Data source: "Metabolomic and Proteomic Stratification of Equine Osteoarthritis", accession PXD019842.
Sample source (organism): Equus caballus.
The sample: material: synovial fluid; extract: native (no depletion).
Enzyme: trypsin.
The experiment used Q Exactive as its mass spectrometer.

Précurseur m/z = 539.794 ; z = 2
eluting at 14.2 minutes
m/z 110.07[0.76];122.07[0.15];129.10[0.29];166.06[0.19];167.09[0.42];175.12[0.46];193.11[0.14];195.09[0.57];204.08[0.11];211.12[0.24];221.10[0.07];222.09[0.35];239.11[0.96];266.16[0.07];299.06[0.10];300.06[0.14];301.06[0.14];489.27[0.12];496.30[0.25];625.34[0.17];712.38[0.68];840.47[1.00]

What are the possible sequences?
THKSEIAHR [0.99]

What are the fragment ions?
- y7, 840.47
- b2, 239.11
- imm(H), 110.07
- y6, 712.38
- y1, 175.12
- y4, 496.30
- a2, 211.12
- y5, 625.34
- y8 2+, 489.27
- b2-H2O, 221.10
- internal HK, 266.16